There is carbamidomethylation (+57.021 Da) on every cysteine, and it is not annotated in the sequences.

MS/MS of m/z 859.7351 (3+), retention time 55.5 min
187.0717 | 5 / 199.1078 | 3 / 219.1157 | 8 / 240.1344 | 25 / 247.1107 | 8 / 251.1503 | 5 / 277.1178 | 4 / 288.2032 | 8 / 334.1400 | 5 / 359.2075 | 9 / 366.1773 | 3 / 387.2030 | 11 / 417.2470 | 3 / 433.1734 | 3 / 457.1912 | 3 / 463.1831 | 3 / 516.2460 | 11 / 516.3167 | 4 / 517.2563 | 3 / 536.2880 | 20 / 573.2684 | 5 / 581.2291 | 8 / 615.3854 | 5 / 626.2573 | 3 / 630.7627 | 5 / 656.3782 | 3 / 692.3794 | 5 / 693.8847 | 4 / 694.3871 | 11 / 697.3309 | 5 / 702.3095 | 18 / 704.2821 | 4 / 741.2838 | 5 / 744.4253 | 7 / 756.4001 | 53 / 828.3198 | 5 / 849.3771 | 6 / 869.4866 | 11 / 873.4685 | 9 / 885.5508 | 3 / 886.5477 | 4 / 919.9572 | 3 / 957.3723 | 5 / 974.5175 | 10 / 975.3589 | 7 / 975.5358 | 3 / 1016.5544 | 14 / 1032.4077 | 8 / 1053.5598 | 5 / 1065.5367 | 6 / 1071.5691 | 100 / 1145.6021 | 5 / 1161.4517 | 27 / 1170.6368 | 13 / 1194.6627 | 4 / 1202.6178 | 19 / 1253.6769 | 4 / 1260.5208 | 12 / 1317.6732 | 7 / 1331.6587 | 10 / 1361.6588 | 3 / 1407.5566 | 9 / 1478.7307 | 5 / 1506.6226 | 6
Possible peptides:
#1 LHDMEDSFGEVM[+15.9949]VPTEEVVEIR [0.99]
Elemental formula: C110H173N27O40S2
Calculated monoisotopic mass: 2576.1775 Da
Error: +2.3 ppm
Matched intensity: 56%
Organism: Photorhabdus laumondii
Observed mass: 2576.183 Da
Stretches of unproven order: L1-H2, M4-E5, F8-G9, I21-R22
Marked peaks: 187.0717 int. GE | 199.1078 int. PT | 219.1157 int. VM[+15.9949]-28 | 247.1107 int. VM[+15.9949] | 251.1503 b2 | 288.2032 y2 | 334.1400 int. FGE | 366.1773 b3 | 417.2470 y3 | 433.1734 int. GEVM[+15.9949] | 457.1912 int. PTEE | 516.3167 y4 | 536.2880 y9^2+ | 581.2291 b10^2+ | 615.3854 y5 | 626.2573 b5 | 630.7627 b11^2+ | 704.2821 b12^2+ | 741.2838 b6 | 744.4253 y6 | 828.3198 b7 | 873.4685 y7 | 957.3723 b8-18 | 974.5175 y8 | 975.5358 y8 M+1 | 1032.4077 b9 | 1053.5598 y9-18 | 1071.5691 y9 | 1161.4517 b10 | 1170.6368 y10 | 1253.6769 y11-64 | 1260.5208 b11 | 1317.6732 y11 | 1407.5566 b12 | 1506.6226 b13

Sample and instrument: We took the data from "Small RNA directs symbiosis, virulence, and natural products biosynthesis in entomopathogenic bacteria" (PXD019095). The sample was obtained from Photorhabdus laumondii. Cleaved with trypsin. Acquisition instrument: Q Exactive.